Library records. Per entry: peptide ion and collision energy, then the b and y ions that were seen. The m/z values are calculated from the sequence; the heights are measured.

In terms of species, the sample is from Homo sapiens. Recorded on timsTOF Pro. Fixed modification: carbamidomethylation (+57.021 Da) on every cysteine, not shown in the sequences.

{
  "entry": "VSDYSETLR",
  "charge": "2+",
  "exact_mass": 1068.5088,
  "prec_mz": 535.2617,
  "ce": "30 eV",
  "mzs": [465.1980, 518.2933, 605.3253, 768.3887, 883.4156, 970.4476],
  "intensities": [169, 153, 230, 602, 1000, 383],
  "label": ["b4", "y4", "y5", "y6", "y7", "y8"]
}

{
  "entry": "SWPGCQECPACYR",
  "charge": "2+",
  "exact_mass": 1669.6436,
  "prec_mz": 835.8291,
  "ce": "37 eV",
  "mzs": [569.2501, 666.3028, 716.2820, 826.3334, 845.3246, 955.3760, 1005.3553, 1083.4346, 1397.5396],
  "intensities": [612, 538, 331, 456, 444, 419, 1000, 231, 369],
  "label": ["y4", "y5", "b6", "y6", "b7", "y7", "b8", "y8", "y11"]
}

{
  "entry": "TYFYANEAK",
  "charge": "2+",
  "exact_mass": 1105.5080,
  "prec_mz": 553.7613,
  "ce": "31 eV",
  "mzs": [265.1183, 412.1867, 461.2354, 532.2725, 575.2500, 695.3359, 760.3301, 842.4043, 1005.4677],
  "intensities": [326, 335, 293, 318, 310, 1000, 545, 851, 479],
  "label": ["b2", "b3", "y4", "y5", "b4", "y6", "b6", "y7", "y8"]
}

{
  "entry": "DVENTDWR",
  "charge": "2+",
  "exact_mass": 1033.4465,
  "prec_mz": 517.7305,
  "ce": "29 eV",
  "mzs": [344.1452, 361.1983, 476.2252, 577.2729, 691.3158, 820.3584],
  "intensities": [500, 614, 487, 513, 652, 1000],
  "label": ["b3", "y2", "y3", "y4", "y5", "y6"]
}

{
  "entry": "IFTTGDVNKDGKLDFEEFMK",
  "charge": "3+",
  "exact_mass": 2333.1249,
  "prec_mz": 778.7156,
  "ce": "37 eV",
  "mzs": [362.2074, 425.2217, 554.2643, 622.3050, 683.3069, 830.3753, 850.4216, 936.4459, 945.4022, 976.5098, 986.9697, 1028.9967, 1037.4935, 1058.4863, 1091.5367, 1111.0277, 1243.6028],
  "intensities": [1000, 189, 227, 459, 159, 292, 481, 442, 202, 52, 215, 438, 403, 86, 331, 408, 77],
  "label": ["b3", "y3", "y4", "y10²⁺", "y5", "y6", "y14²⁺", "y16²⁺", "y7", "b9", "y17²⁺", "b18²⁺", "y18²⁺", "y8", "b10", "y19²⁺", "y10"]
}